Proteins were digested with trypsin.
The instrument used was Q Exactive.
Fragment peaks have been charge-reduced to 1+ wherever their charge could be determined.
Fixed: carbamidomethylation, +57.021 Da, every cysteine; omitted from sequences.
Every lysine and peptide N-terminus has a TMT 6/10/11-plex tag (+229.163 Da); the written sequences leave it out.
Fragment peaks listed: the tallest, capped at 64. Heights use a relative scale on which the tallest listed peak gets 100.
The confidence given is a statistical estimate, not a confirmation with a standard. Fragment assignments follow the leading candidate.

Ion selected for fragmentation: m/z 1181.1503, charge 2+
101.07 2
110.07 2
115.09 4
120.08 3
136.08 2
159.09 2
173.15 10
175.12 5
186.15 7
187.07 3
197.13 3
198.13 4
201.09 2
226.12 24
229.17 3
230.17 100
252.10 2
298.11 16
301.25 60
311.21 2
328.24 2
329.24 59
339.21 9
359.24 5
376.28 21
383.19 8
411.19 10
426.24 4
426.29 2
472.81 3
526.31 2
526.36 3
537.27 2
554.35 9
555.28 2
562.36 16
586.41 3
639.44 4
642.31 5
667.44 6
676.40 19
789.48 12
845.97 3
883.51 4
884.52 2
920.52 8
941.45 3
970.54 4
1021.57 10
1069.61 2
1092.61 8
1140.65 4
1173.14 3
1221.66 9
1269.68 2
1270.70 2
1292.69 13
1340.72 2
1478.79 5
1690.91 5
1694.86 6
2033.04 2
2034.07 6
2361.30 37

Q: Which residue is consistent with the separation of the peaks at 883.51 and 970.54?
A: The distance between the peaks is 87.03, which fits the residue mass of serine (S), 87.03.

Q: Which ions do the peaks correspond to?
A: 101.07 -> Q immonium; 159.09 -> W immonium; 198.13 -> int PQ-CO; 201.09 -> int AE; 226.12 -> int PQ; 230.17 -> whole tag; 301.25 -> a1; 329.24 -> b1; 339.21 -> int PQL; 376.28 -> y1; 426.24 -> int PQLS; 426.29 -> b2; 526.36 -> a3; 554.35 -> b3; 555.28 -> int PQLSE; 562.36 -> y2; 639.44 -> a4; 642.31 -> int PQLSES; 667.44 -> b4; 676.40 -> y3; 789.48 -> y4; 883.51 -> b6; 920.52 -> y5; 970.54 -> b7; 1021.57 -> y6; 1069.61 -> b8; 1092.61 -> y7; 1140.65 -> b9; 1221.66 -> y8; 1269.68 -> b10; 1292.69 -> y9; 1340.72 -> b11; 1478.79 -> y11; 1694.86 -> y13; 2033.04 -> y16; 2361.30 -> prec

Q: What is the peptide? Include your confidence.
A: VPQLSESVAEATMLNWK (confidence 0.99)

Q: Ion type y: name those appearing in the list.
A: y1, y2, y3, y4, y5, y6, y7, y8, y9, y11, y13 and y16.

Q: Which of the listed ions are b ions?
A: b1, b2, b3, b4, b6, b7, b8, b9, b10 and b11.

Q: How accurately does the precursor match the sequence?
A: The calculated m/z is 1181.1481, so the error is +1.9 ppm.